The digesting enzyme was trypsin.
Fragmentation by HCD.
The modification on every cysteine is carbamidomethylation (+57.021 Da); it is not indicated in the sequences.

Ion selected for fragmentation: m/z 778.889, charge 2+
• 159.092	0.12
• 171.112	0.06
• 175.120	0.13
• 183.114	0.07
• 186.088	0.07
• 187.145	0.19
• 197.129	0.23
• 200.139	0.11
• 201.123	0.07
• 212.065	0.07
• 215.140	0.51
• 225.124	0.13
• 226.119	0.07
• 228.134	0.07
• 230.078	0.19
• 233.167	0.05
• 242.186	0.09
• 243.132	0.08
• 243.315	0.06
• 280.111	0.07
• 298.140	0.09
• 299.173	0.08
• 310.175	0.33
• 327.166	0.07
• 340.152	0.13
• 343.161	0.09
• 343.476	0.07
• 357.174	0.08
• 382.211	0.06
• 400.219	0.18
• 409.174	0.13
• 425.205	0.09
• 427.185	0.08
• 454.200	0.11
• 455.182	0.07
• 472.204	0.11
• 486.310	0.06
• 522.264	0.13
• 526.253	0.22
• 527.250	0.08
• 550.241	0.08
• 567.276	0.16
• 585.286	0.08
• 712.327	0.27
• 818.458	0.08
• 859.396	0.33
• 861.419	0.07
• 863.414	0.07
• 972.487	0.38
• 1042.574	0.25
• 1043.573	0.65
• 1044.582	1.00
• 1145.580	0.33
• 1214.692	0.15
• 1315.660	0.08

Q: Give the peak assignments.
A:
310.175 y2 +YK
425.205 y3 +D
526.253 y4 +T
712.327 y5 +W
859.396 y6 +F
972.487 y7 +L
243.132 b2 +EL
472.204 b4 +DN
585.286 b5 +I
225.124 b2-18
340.152 b3-18
454.200 b4-18
455.182 b4-17
567.276 b5-18
215.140 a2
343.161 internal LDN
159.092 imm. W

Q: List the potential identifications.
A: ELDNILFWTDYK
Estimated probability: 99%